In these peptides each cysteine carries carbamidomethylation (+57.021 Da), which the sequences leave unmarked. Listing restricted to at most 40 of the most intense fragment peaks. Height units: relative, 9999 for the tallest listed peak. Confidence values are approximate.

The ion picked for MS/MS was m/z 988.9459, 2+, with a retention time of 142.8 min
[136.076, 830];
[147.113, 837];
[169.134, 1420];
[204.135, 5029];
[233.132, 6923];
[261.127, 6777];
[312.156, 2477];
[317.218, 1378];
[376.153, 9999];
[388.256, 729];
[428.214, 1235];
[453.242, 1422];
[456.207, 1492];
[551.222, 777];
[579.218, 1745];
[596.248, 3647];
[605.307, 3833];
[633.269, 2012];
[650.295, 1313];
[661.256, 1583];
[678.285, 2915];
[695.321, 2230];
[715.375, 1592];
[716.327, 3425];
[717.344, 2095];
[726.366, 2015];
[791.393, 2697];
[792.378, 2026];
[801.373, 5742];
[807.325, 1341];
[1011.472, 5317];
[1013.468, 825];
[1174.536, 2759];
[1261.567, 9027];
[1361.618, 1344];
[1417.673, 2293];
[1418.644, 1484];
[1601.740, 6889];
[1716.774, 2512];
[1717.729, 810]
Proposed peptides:
#1 M[Oxidation]IDPSGVSYGYWGCAIGK	firm
PTMs: oxidation on M1 | Elemental formula: C88H129N21O27S2 | Precursor mass error: -1.8 ppm | Intensity explained: 68% | Cleavages seen: 11 of 17 | Source protein: Proteasome subunit alpha type-3 (PSMA3, P25788) | Taxon: Homo sapiens | Measured neutral mass: 1975.877 Da
Peaks accounted for:
[136.076, 830] = immonium Y;
[147.113, 837] = y1;
[169.134, 1420] = unknown;
[204.135, 5029] = y2;
[233.132, 6923] = a2;
[261.127, 6777] = b2;
[312.156, 2477] = b3-CH4SO;
[317.218, 1378] = y3;
[376.153, 9999] = b3;
[388.256, 729] = y4;
[428.214, 1235] = internal-PSGVS;
[453.242, 1422] = unknown;
[456.207, 1492] = unknown;
[551.222, 777] = unknown;
[579.218, 1745] = unknown;
[596.248, 3647] = unknown;
[605.307, 3833] = y6;
[633.269, 2012] = unknown;
[650.295, 1313] = unknown;
[661.256, 1583] = unknown;
[678.285, 2915] = unknown;
[695.321, 2230] = unknown;
[715.375, 1592] = unknown;
[716.327, 3425] = b7;
[717.344, 2095] = unknown;
[726.366, 2015] = unknown;
[791.393, 2697] = y7;
[792.378, 2026] = unknown;
[801.373, 5742] = y15++;
[807.325, 1341] = unknown;
[1011.472, 5317] = y9;
[1013.468, 825] = unknown;
[1174.536, 2759] = y10;
[1261.567, 9027] = y11;
[1361.618, 1344] = unknown;
[1417.673, 2293] = unknown;
[1418.644, 1484] = unknown;
[1601.740, 6889] = y15;
[1716.774, 2512] = y16;
[1717.729, 810] = unknown

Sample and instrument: Source organism: Homo sapiens. Sample conditions: material: FFPE prostate tissue; extract: whole cell protein extract; method: super-SILAC spike-in, SAX fractionation, Q Exactive. The fragmentation method was HCD.